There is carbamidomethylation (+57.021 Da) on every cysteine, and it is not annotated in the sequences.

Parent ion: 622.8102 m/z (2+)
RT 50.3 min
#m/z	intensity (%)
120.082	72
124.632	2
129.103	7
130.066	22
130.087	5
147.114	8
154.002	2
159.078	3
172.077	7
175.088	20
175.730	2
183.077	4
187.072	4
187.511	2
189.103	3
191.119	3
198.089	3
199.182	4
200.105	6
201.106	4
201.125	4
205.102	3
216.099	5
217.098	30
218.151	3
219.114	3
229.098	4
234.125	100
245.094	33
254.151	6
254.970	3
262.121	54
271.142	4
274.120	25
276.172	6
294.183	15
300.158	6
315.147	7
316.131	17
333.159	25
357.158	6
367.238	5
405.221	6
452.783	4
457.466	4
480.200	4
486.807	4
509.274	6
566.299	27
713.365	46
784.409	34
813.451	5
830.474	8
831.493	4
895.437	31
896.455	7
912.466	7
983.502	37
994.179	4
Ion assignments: 120.082 is immonium F, 129.103 is y1-H2O, 130.087 is y1-NH3, 147.114 is y1, 191.119 is internal-FA-CO, 198.089 is internal-SQ-H2O, 200.105 is internal-AQ, 216.099 is internal-SQ, 219.114 is internal-FA, 234.125 is a2, 245.094 is b2-NH3, 262.121 is b2, 271.142 is internal-AQA, 276.172 is y2-H2O, 294.183 is y2, 315.147 is b3-H2O, 316.131 is b3-NH3, 333.159 is b3, 405.221 is y3-NH3, 509.274 is y4, 566.299 is y5, 713.365 is y6, 784.409 is y7, 895.437 is y8-NH3, 912.466 is y8, 983.502 is y9
Call: NFAQAFGSQFK
How sure: 99%
Monoisotopic mass: 1243.5986 Da | Precursor error: +5.8 ppm | Matched intensity: 72% | Cleavages seen: 8 of 10 | Protein match: Zinc finger protein 281 (ZNF281, Q9Y2X9) | Location: 830-840 | Measured neutral mass: 1243.606 Da | Order not shown by the fragments: N1-F2, S8-Q9

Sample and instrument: The analysed material came from Homo sapiens. The fragments were produced by HCD.